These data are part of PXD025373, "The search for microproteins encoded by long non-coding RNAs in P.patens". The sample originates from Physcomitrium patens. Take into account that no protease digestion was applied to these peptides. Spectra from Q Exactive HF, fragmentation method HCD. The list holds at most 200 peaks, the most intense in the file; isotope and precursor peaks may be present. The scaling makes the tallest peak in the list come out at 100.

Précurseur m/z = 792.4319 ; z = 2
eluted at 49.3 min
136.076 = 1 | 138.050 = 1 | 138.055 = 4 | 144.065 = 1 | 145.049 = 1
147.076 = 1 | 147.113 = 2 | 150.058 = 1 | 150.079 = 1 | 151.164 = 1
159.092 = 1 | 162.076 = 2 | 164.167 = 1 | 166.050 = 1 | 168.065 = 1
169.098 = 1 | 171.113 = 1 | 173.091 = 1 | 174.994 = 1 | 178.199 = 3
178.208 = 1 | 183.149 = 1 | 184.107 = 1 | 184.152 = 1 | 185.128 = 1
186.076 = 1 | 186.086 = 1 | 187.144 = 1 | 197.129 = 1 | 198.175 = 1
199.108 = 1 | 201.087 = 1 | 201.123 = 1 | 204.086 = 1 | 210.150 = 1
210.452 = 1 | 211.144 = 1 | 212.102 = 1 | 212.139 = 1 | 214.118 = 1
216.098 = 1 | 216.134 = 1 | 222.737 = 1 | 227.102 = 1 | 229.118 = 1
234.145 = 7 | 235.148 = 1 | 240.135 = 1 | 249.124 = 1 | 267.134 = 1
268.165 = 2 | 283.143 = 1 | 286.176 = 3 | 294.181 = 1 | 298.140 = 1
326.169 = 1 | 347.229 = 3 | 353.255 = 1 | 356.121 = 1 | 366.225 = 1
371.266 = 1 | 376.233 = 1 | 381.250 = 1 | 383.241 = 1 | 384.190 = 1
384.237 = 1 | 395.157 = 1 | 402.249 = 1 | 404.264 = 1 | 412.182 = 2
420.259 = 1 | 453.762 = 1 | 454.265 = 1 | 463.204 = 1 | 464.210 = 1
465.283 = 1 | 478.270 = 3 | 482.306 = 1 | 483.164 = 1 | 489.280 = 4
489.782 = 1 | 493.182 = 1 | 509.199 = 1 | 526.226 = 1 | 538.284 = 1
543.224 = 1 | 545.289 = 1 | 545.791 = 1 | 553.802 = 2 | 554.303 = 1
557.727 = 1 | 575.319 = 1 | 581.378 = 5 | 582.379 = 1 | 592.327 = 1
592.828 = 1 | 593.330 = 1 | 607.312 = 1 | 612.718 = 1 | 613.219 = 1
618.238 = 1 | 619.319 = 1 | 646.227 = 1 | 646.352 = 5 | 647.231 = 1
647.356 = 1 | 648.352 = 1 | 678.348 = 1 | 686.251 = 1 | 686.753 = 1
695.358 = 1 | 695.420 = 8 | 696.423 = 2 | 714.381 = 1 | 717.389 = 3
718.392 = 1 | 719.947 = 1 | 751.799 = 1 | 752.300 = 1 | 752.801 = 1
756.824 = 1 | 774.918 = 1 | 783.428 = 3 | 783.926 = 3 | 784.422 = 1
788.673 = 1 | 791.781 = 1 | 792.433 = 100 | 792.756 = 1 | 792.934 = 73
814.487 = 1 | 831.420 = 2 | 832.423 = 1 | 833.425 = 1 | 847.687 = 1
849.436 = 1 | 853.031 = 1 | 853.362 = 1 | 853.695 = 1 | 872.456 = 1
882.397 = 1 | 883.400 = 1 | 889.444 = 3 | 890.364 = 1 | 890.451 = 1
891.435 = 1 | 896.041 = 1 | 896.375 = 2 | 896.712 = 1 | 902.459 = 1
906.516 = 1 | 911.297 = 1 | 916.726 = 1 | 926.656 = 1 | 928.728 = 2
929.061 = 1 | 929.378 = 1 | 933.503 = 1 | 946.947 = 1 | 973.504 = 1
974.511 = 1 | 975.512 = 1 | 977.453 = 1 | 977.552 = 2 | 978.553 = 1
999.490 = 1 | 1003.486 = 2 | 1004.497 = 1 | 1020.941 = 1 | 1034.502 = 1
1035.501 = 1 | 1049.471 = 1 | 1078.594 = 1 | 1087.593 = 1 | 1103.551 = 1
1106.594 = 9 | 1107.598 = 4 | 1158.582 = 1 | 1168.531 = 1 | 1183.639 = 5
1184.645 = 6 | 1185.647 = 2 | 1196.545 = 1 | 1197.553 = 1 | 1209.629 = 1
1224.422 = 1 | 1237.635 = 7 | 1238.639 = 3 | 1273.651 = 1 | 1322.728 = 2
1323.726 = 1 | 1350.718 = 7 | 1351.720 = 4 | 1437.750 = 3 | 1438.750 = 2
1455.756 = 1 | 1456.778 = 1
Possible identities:
* (ac)-AIRVVNPNAEMLSK, probability 0.99
Mods: acetylation on the N-terminus | Formula: C68H118N20O21S | Monoisotopic mass: 1582.8501 Da | Backbone bonds with an ion: 10 of 13 | Precursor neutral mass: 1582.849 Da | Residues whose order the peaks leave open: A1-R3, P7-N8
Annotation:
mz,ion
147.113,y1
234.145,y2
347.229,y3
478.270,y4
607.312,y5
678.348,y6
889.444,y8
1003.486,y9
383.241,b3
482.306,b4
581.378,b5
695.420,b6
906.516,b8
453.762,b8^2
977.552,b9
489.280,b9^2
1106.594,b10
553.802,b10^2
1237.635,b11
619.319,b11^2
1350.718,b12
1437.750,b13
216.134,y2-H2O
465.283,b4-NH3
545.289,b10-NH3^2
1078.594,a10
1322.728,a12
783.428,parent-H2O^2
783.926,parent-NH3^2
792.433,parent^2
173.091,AE-CO internal
184.107,NP-CO internal
186.086,NA internal
201.087,AE internal
201.123,LS internal
212.102,NP internal
214.118,VN internal
283.143,PNA internal
412.182,PNAE internal
543.224,PNAEM internal
235.148,y2+i
454.265,b8^2+i
489.782,b9^2+i
545.791,b10-NH3^2+i
554.303,b10^2+i
582.379,b5+i
696.423,b6+i
784.422,parent-NH3^2+i
792.934,parent^2+i
890.451,y8+i
978.553,b9+i
1004.497,y9+i
1107.598,b10+i
1238.639,b11+i
1323.726,a12+i
1351.720,b12+i
1438.750,b13+i